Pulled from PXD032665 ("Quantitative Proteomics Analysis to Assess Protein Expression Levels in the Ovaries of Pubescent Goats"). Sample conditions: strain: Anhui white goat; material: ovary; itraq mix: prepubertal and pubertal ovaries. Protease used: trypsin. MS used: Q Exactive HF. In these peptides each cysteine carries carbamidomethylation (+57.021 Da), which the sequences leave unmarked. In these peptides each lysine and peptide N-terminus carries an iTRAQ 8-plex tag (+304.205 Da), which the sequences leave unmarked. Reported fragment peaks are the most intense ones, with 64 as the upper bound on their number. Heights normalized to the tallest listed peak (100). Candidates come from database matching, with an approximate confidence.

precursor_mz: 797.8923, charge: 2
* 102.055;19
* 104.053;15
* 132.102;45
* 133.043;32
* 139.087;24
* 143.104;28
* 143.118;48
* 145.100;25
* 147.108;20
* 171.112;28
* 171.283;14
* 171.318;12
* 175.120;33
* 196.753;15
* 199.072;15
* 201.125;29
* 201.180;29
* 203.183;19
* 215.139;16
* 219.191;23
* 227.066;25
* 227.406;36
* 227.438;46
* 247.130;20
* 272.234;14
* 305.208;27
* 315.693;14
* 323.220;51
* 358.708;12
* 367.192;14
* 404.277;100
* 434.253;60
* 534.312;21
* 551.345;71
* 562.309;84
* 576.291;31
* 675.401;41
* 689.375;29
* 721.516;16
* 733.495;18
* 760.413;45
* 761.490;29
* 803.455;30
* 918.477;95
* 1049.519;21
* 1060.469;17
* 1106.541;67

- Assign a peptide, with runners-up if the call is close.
  EQLQDMGLEDL - 99%

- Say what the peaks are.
  - 132.10: y1
- 247.13: y2
- 434.25: b1
- 562.31: b2
- 675.40: b3
- 803.46: b4
- 918.48: b5
- 1049.52: b6
- 1106.54: b7
- 534.31: a2
- 102.06: immonium E
- 104.05: immonium M

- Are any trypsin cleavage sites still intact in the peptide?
  Zero missed sites.

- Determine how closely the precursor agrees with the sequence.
  From the calculated m/z, 797.9004, an error of -10.2 ppm follows.

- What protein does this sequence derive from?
  Antithrombin-III (SERPINC1, P41361, Bos taurus), residues 366 to 376 (shared; other genes: 1).